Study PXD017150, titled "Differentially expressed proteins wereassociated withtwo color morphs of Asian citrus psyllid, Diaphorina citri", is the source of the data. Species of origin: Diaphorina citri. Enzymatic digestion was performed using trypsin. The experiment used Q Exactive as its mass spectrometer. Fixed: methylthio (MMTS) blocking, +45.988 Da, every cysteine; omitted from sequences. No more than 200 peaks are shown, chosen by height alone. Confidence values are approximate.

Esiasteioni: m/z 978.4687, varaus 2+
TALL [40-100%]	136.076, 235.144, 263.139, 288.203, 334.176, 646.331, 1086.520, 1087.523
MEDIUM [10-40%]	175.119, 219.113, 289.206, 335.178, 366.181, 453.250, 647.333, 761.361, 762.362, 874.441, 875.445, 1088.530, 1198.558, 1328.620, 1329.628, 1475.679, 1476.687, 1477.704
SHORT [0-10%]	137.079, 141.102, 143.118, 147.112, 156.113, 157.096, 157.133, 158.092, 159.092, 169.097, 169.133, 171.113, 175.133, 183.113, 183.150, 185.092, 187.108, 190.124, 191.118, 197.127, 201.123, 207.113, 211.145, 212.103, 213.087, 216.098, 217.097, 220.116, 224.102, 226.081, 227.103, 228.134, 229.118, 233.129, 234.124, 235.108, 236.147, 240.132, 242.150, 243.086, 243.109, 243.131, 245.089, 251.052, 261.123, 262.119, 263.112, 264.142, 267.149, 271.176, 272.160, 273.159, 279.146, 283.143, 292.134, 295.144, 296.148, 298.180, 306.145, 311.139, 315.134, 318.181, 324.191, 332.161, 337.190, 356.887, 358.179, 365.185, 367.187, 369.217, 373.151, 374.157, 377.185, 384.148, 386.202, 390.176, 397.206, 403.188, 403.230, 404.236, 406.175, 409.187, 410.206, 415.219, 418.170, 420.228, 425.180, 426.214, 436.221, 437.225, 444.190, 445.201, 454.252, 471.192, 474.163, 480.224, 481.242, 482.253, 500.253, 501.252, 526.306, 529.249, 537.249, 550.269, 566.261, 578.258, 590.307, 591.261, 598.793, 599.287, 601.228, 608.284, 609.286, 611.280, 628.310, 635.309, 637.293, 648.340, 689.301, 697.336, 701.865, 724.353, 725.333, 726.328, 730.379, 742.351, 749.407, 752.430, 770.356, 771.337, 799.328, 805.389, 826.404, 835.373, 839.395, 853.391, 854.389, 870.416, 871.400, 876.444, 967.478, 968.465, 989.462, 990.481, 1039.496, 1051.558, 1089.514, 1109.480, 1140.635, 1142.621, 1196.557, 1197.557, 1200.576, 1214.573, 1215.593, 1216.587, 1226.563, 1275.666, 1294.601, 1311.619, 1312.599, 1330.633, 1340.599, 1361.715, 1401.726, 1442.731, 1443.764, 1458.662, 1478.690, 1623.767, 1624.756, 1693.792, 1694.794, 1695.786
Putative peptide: YVAFFNQPDIDGWDIR
Confidence: confident
Next best: nothing close
Elemental formula: C92H126N22O26 | Theoretical neutral mass: 1954.9214 Da | Error: +0.8 ppm | Intensity explained: 74% | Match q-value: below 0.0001 | Neutral mass: 1954.923 Da | Stretches of unproven order: Y1-V2, G12-W13
Peak identities: 136.076 [Y immonium]; 137.079 [Y immonium+i]; 143.118 [internal VA-CO]; 158.092 [y1-NH3]; 159.092 [W immonium]; 171.113 [internal VA]; 175.119 [y1]; 185.092 [internal PD-CO]; 191.118 [internal AF-CO]; 201.123 [internal DI-CO]; 213.087 [internal PD]; 219.113 [internal AF]; 220.116 [internal AF+i]; 229.118 [internal DI]; 234.124 [internal FN-CO]; 235.144 [a2]; 236.147 [a2+i]; 243.109 [internal NQ]; 262.119 [internal FN]; 263.139 [b2]; 264.142 [b2+i]; 267.149 [internal FF-CO]; 271.176 [y2-NH3]; 288.203 [y2]; 289.206 [y2+i]; 295.144 [internal FF]; 296.148 [internal FF+i]; 318.181 [internal VAF]; 334.176 [b3]; 335.178 [b3+i]; 366.181 [internal AFF]; 367.187 [internal AFF+i]; 386.202 [y3-NH3]; 390.176 [internal FNQ]; 403.230 [y3]; 404.236 [y3+i]; 409.187 [internal FFN]; 453.250 [a4]; 454.252 [a4+i]; 474.163 [internal DGWD]; 480.224 [internal AFFN]; 481.242 [b4]; 537.249 [internal FFNQ]; 598.793 [y10-H2O²⁺]; 628.310 [b5]; 646.331 [y5]; 647.333 [y5+i]; 648.340 [y5+2i]; 724.353 [b6-H2O]; 725.333 [b6-NH3]; 742.351 [b6]; 761.361 [y6]; 762.362 [y6+i]; 853.391 [b7-NH3]; 854.389 [b7-NH3+i]; 870.416 [b7]; 874.441 [y7]; 875.445 [y7+i]; 876.444 [y7+2i]; 967.478 [b8]; 989.462 [y8]; 1086.520 [y9]; 1087.523 [y9+i]; 1088.530 [y9+2i]; 1196.557 [y10-H2O]; 1197.557 [y10-NH3]; 1198.558 [y10-NH3+i]; 1214.573 [y10]; 1328.620 [y11]; 1329.628 [y11+i]; 1330.633 [y11+2i]; 1458.662 [y12-NH3]; 1475.679 [y12]; 1476.687 [y12+i]; 1693.792 [y14]; 1694.794 [y14+i]; 1695.786 [y14+2i]